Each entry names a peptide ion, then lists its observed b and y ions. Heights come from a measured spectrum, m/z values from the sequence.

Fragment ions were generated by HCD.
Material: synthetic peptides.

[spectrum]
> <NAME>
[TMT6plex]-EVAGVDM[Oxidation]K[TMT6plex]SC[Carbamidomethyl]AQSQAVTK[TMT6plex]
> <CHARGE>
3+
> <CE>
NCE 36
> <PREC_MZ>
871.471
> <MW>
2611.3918
# mass/charge,RA (%),Annotation
359.213,100.0,b1
376.276,66.7,y1
458.281,60.6,b2
477.323,84.9,y2
529.318,45.5,b3
576.392,43.9,y3
586.340,27.3,b4
647.429,43.9,y4
652.868,3.0,b8^2
685.408,24.2,b5
696.384,4.5,b9^2
775.488,19.7,y5
800.435,83.3,b6
833.472,13.6,y11^2
862.520,48.5,y6
906.989,7.6,y12^2
990.578,19.7,y7
1019.011,4.5,b15^2
1042.548,4.5,y15^2
1061.615,19.7,y8
1119.069,4.5,b17^2
1221.646,18.2,y9
1308.678,12.1,y10

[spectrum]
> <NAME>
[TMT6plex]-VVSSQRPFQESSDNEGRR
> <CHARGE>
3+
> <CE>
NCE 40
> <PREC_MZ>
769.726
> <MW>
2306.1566
# mass/charge,RA (%),Annotation
175.119,100.0,y1
316.167,5.0,y5^2
329.239,34.0,b1
331.220,4.0,y2
388.242,4.0,y3
428.307,18.0,b2
443.769,9.0,b6^2
515.339,13.0,b3
602.371,9.0,b4
629.859,4.0,b9^2
631.327,8.0,y5
694.380,5.0,b10^2
711.324,4.0,y12^2
730.430,9.0,b5
737.896,4.0,b11^2
781.412,2.0,b12^2
838.926,17.0,b13^2
895.947,5.0,b14^2
920.418,2.0,y8
960.468,10.0,b15^2
988.979,6.0,b16^2
989.970,4.0,y17^2
1067.030,10.0,b17^2
1676.844,3.0,b13

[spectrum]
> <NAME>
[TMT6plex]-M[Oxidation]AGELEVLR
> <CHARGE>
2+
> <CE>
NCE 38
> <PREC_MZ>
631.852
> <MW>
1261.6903
# mass/charge,RA (%),Annotation
175.119,100.0,y1
288.203,8.0,y2
377.206,11.0,b1
387.271,42.0,y3
448.243,3.0,b2
505.264,2.0,b3
516.314,10.0,y4
629.398,30.0,y5
634.307,16.0,b4
747.391,9.0,b5
758.441,5.0,y6
815.462,21.0,y7
876.433,18.0,b6
886.499,46.0,y8
975.502,7.0,b7
1088.586,3.0,b8

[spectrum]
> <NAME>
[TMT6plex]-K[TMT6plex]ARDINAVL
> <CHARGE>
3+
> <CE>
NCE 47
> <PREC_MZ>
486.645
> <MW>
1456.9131
# mass/charge,RA (%),Annotation
132.102,22.4,y1
231.170,6.0,y2
294.218,4.5,b1^2
329.736,7.5,b2^2
407.787,13.4,b3^2
465.300,55.2,b4^2
521.842,20.9,b5^2
578.864,100.0,b6^2
587.428,4.5,b1
614.382,3.0,b7^2
929.593,1.5,b4

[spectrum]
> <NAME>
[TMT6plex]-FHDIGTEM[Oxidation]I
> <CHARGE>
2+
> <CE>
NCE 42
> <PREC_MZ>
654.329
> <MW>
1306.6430
# mass/charge,RA (%),Annotation
132.102,3.0,y1
279.137,10.0,y2
371.708,10.0,b4^2
377.239,24.0,b1
400.219,24.0,b5^2
450.742,4.0,b6^2
514.298,19.0,b2
629.324,100.0,b3
742.409,14.0,b4
799.430,15.0,b5
900.478,4.0,b6
1029.520,3.0,b7